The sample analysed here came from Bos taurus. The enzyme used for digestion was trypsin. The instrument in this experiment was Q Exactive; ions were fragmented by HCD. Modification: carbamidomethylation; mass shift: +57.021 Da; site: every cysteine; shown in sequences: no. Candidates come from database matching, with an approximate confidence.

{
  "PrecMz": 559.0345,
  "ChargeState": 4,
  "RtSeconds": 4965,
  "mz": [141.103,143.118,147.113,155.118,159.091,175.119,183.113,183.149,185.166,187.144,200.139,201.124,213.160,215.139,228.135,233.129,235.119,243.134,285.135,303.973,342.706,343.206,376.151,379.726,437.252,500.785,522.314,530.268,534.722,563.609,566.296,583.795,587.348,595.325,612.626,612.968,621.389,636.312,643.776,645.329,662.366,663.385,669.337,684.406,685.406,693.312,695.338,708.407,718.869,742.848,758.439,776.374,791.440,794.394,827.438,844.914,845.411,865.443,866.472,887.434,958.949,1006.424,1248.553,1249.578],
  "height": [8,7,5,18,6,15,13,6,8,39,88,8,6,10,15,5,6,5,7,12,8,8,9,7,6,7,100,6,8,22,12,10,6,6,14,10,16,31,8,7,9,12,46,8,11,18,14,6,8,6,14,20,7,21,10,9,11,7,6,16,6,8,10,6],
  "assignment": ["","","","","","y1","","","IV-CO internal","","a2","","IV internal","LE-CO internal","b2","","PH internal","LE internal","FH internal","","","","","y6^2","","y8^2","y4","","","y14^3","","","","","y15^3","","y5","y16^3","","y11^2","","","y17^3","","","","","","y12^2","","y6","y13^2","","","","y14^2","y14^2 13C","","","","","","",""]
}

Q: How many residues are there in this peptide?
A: 19 residues in total.

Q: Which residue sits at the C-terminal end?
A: That is arginine (R).

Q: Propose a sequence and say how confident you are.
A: NIVAFHDFSSDLEHVPHLR (0.99)

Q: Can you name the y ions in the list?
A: y1, y4, y5, y6, y8, y11, y12, y13, y14, y15, y16 and y17.